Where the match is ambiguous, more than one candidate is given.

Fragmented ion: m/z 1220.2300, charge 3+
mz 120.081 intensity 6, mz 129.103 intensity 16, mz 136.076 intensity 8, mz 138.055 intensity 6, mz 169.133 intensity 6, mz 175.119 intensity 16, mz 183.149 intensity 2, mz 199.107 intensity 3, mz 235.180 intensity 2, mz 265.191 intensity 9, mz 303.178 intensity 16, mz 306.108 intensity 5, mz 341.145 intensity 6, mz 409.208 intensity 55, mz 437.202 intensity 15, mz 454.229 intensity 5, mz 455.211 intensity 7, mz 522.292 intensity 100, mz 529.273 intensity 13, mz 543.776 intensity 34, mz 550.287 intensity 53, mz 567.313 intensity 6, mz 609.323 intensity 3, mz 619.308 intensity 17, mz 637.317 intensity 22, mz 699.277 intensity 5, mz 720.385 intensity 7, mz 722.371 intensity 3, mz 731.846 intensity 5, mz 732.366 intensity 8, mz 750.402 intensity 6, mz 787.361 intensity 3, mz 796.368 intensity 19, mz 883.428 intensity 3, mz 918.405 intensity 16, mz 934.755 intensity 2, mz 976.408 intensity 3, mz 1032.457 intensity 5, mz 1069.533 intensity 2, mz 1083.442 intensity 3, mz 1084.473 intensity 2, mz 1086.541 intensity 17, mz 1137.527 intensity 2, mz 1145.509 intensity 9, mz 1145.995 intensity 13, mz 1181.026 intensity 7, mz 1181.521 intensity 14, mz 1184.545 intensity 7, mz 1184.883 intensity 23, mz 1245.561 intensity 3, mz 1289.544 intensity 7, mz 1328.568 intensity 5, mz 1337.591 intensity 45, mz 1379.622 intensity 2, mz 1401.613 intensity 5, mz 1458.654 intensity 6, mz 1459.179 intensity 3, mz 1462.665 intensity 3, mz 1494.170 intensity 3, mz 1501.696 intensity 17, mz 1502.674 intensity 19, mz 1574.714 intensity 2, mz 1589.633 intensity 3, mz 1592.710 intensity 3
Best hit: (+42.01)-QEMLLSLKPSEAPELDEDEGFGDWSQRPEQR [90%]
Molecular formula: C157H240N42O57S
Theoretical neutral mass: 3657.6893 Da
Intensity explained: 35%
Backbone bonds with an ion: 12 of 30
Source protein: Lymphocyte-specific protein 1 (LSP1, P33241)
Residues: 61-91
Assigned peaks:
mz 120.081 intensity 6 <immonium F>, mz 129.103 intensity 16 <?>, mz 136.076 intensity 8 <?>, mz 138.055 intensity 6 <?>, mz 169.133 intensity 6 <?>, mz 175.119 intensity 16 <y1>, mz 183.149 intensity 2 <?>, mz 199.107 intensity 3 <?>, mz 235.180 intensity 2 <?>, mz 265.191 intensity 9 <?>, mz 303.178 intensity 16 <y2>, mz 306.108 intensity 5 <?>, mz 341.145 intensity 6 <?>, mz 409.208 intensity 55 <?>, mz 437.202 intensity 15 <?>, mz 454.229 intensity 5 <?>, mz 455.211 intensity 7 <int. PELD>, mz 522.292 intensity 100 <?>, mz 529.273 intensity 13 <y4>, mz 543.776 intensity 34 <y8++>, mz 550.287 intensity 53 <?>, mz 567.313 intensity 6 <?>, mz 609.323 intensity 3 <?>, mz 619.308 intensity 17 <?>, mz 637.317 intensity 22 <?>, mz 699.277 intensity 5 <?>, mz 720.385 intensity 7 <?>, mz 722.371 intensity 3 <?>, mz 731.846 intensity 5 <y12++>, mz 732.366 intensity 8 <?>, mz 750.402 intensity 6 <?>, mz 787.361 intensity 3 <y13-H2O++>, mz 796.368 intensity 19 <y13++>, mz 883.428 intensity 3 <?>, mz 918.405 intensity 16 <y15++>, mz 934.755 intensity 2 <?>, mz 976.408 intensity 3 <?>, mz 1032.457 intensity 5 <y17++>, mz 1069.533 intensity 2 <?>, mz 1083.442 intensity 3 <?>, mz 1084.473 intensity 2 <?>, mz 1086.541 intensity 17 <y8>, mz 1137.527 intensity 2 <?>, mz 1145.509 intensity 9 <y19++>, mz 1145.995 intensity 13 <?>, mz 1181.026 intensity 7 <y20++>, mz 1181.521 intensity 14 <y20++ M+1>, mz 1184.545 intensity 7 <y9-NH3>, mz 1184.883 intensity 23 <?>, mz 1245.561 intensity 3 <?>, mz 1289.544 intensity 7 <?>, mz 1328.568 intensity 5 <?>, mz 1337.591 intensity 45 <y23++>, mz 1379.622 intensity 2 <?>, mz 1401.613 intensity 5 <?>, mz 1458.654 intensity 6 <?>, mz 1459.179 intensity 3 <?>, mz 1462.665 intensity 3 <?>, mz 1494.170 intensity 3 <?>, mz 1501.696 intensity 17 <y26++>, mz 1502.674 intensity 19 <?>, mz 1574.714 intensity 2 <y13-NH3>, mz 1589.633 intensity 3 <?>, mz 1592.710 intensity 3 <?>

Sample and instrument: Species sampled: Homo sapiens. Recorded for this sample: material: peripheral blood mononuclear cells; treatment: untreated control; extract: nuclear proteins; method: Q Exactive LC-MS/MS. The sample was digested using trypsin. The spectra were recorded with HCD fragmentation.